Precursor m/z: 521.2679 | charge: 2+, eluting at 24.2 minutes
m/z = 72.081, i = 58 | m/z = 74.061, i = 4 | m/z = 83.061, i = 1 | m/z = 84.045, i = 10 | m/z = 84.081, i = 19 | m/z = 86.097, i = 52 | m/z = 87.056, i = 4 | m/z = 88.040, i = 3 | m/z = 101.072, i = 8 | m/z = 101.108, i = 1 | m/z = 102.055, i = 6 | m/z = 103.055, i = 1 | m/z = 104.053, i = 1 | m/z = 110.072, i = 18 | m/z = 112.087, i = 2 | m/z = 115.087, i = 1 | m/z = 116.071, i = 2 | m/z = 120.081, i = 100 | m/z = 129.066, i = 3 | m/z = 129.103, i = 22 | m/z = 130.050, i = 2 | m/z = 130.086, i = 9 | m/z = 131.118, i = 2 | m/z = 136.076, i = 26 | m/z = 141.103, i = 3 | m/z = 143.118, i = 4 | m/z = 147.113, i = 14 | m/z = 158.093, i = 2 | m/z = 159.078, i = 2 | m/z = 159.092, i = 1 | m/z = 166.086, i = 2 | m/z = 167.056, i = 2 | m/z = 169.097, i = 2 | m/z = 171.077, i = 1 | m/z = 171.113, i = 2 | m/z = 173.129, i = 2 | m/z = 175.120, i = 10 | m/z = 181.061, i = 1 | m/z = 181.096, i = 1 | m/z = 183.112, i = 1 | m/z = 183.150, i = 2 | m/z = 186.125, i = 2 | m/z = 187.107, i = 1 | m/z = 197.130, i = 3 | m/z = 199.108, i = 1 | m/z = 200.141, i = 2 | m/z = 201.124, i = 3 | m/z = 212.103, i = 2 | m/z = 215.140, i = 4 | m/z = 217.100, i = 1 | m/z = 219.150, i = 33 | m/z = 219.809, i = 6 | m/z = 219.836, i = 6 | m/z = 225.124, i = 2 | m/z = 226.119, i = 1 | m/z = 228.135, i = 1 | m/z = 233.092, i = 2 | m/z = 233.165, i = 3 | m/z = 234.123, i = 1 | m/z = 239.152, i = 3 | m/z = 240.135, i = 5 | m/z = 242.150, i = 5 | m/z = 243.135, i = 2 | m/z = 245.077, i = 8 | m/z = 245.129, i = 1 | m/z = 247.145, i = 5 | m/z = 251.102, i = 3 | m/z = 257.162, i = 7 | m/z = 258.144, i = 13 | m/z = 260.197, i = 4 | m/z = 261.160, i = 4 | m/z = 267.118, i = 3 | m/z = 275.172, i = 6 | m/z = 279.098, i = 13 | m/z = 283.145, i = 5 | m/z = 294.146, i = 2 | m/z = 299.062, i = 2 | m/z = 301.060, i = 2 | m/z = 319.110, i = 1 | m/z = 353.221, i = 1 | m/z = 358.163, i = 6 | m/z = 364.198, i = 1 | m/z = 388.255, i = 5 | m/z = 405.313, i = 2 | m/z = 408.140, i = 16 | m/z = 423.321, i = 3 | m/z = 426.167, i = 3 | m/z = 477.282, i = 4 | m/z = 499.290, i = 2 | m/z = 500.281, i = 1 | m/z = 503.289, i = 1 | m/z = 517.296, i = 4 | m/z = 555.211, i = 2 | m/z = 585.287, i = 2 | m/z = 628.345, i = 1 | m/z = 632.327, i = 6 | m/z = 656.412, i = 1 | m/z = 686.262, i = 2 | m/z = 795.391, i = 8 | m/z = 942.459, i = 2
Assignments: 147.11 = y1; 275.17 = y2; 388.26 = y3; 517.30 = y4; 632.33 = y5; 795.39 = y6; 942.46 = y7; 247.15 = b2; 129.10 = y1-H2O; 130.09 = y1-NH3; 257.16 = y2-H2O; 258.14 = y2-NH3; 499.29 = y4-H2O; 219.15 = a2; 215.14 = EL-CO internal; 225.12 = EL-H2O internal; 242.15 = LQ internal; 243.14 = EL internal; 245.08 = DE internal; 251.10 = YD-CO internal; 279.10 = YD internal; 358.16 = DEL internal; 408.14 = YDE internal; 426.17 = FYD internal; 555.21 = FYDE internal; 72.08 = immonium V; 84.05 = immonium E-H2O; 84.08 = immonium K-NH3; 86.10 = immonium L/I; 88.04 = immonium D; 101.07 = immonium Q; 101.11 = immonium K; 102.06 = immonium E; 120.08 = immonium F; 136.08 = immonium Y
Call: VFYDELQK
P(correct): 99%
Other possibilities: -
Mods: none; Mass error: +3.2 ppm; Intensity explained: 74%; Protein's organism: Plasmodium falciparum; Residues whose order the peaks leave open: none

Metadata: Sample source (organism): Plasmodium falciparum 3D7. Conditions of this sample: genotype: episomal PfRbx1-myc expression; treatment: Myc-Trap immunoprecipitation; extract: anti-Myc immunoprecipitate eluate. Protein cleavage by trypsin. The peptide ions were fragmented by HCD; the mass spectrometer was Q Exactive HF.